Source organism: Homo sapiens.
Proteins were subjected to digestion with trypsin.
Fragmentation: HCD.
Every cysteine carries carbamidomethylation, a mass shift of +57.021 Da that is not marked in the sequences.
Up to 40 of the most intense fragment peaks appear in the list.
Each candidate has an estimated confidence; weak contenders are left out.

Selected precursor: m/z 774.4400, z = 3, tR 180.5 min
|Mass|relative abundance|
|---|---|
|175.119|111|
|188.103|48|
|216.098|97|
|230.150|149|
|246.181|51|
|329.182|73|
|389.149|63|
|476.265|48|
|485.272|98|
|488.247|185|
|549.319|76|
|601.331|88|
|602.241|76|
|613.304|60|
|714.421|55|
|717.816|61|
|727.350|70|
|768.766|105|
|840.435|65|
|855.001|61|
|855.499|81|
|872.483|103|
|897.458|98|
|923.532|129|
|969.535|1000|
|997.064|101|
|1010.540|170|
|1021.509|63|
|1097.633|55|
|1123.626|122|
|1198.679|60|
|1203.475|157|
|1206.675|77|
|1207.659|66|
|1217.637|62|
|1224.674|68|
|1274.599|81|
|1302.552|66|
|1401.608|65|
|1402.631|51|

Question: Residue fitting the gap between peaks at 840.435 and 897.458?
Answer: A gap of 57.023 fits glycine (G), residue mass 57.021.

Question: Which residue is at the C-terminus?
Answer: Arginine, written R.

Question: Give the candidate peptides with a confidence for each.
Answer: NTLFHNLGLLTKPGTLLPTDR
Confidence: almost certain

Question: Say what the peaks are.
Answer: y1 at 175.119 | a2 at 188.103 | b2 at 216.098 | TK internal at 230.150 | b3 at 329.182 | y9-H2O^2 at 476.265 | y9^2 at 485.272 | y4 at 488.247 | y10^2 at 549.319 | y5 at 601.331 | b5 at 613.304 | b6 at 727.350 | prec-NH3^3 at 768.766 | b7 at 840.435 | y16^2 at 855.001 | y16^2 13C at 855.499 | y8 at 872.483 | b8 at 897.458 | y17^2 at 923.532 | y9 at 969.535 | y18^2 at 997.064 | b9 at 1010.540 | y10 at 1097.633 | b10 at 1123.626 | y11 at 1198.679 | b11 at 1224.674

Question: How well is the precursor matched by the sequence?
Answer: A theoretical m/z of 774.4374 puts the error at +3.4 ppm.

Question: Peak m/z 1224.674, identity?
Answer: The m/z 1224.674 peak is b11, meaning the first 11 residues (NTLFHNLGLLT), charge 1+.

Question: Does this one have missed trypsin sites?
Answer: No, none.

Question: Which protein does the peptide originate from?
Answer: Cell surface hyaluronidase CEMIP2 (CEMIP2, Q9UHN6), residues 615 to 635.